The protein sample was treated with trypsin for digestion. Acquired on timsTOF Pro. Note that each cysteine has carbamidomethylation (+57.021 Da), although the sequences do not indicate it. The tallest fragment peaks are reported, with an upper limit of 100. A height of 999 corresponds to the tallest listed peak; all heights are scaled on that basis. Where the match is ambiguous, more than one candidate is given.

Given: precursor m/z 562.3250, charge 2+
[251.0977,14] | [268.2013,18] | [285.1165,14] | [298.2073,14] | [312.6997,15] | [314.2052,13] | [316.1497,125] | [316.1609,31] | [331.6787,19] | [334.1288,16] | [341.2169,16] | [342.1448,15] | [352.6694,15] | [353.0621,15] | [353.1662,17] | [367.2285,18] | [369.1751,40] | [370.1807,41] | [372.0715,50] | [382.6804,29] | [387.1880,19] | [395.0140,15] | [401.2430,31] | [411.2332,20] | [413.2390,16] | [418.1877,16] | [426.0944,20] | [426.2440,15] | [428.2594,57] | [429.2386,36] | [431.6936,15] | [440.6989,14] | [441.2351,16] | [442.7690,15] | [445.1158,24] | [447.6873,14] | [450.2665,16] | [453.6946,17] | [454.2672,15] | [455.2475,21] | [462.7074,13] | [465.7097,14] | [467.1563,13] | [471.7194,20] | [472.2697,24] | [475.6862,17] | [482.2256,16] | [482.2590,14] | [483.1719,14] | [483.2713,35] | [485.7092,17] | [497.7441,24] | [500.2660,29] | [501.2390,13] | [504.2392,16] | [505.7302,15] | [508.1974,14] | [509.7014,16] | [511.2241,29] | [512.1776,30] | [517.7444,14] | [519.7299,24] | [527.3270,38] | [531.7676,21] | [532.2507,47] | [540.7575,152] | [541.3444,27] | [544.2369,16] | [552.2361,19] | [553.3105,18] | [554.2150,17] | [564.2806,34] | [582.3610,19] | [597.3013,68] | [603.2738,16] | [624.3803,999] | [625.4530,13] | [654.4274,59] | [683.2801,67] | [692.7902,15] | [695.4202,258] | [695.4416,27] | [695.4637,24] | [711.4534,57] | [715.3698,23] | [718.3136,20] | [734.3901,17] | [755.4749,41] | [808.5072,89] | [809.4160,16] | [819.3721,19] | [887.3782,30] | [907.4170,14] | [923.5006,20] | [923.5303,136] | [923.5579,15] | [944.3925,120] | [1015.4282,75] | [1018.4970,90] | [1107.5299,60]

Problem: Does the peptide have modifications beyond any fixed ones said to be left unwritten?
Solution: Negative.

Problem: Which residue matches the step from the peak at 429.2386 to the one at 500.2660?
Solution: Gap of 71.0274 observed, consistent with residue mass 71.0371 for alanine (A).

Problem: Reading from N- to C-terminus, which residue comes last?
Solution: Arginine (R)

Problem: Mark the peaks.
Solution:
m/z 527.3270: y5
m/z 624.3803: y6 +P
m/z 312.6997: y6 2+
m/z 695.4202: y7 +A
m/z 808.5072: y8 +L
m/z 923.5303: y9 +D
m/z 316.1497: b3 +SLD
m/z 429.2386: b4 +L
m/z 500.2660: b5 +A
m/z 482.2590: b5-H2O
m/z 413.2390: internal LDLA

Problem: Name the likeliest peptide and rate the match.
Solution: SLDLAPPLAAR
Probability: 0.99

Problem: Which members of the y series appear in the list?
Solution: y5, y6, y7, y8 and y9.

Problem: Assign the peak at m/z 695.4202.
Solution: m/z 695.4202 is labelled y7, which refers to the last 7 residues (APPLAAR), charge 1+.

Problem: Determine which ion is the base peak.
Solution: m/z: 624.3803 | Ion: y6 | Description: the last 6 residues (PPLAAR), charge 1+